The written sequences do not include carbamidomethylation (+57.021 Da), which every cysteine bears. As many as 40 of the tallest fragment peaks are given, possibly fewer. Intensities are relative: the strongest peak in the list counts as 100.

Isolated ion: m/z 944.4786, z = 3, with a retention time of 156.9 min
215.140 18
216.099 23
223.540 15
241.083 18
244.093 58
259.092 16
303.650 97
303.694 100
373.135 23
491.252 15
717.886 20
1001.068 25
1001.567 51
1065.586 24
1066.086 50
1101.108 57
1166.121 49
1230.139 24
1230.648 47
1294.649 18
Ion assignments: [(491.252, "y3 +CRR"), (1001.068, "y17++"), (1065.586, "y18++ +E"), (1101.108, "y19++ +A"), (1230.139, "y21++ +EE"), (1294.649, "y22++ +E"), (244.093, "b2 +NE"), (373.135, "b3 +E"), (216.099, "a2"), (1001.567, "y17++ isotope"), (1066.086, "y18++ isotope"), (1230.648, "y21++ isotope")]
Ranking:
  NEEEEAELPLFLLTLIQGVSDCRR	90%
Formula: C122H199N33O42S | Source protein: Transcription antitermination protein NusB (nusB, Q8DSE9) | Location: 42-65 | Neutral mass: 2830.414 Da | Residues the ladder does not order: N1-E2, L8-D21, C22-R24

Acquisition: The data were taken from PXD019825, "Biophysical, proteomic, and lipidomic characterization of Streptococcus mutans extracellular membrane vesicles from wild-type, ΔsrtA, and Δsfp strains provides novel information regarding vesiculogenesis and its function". The sample derives from Streptococcus mutans serotype C. The sample: material: cytoplasmic membrane; medium: Terleckyj defined medium; genotype: wild type. Peptides were produced with trypsin as the protease. MS instrument: Q Exactive HF.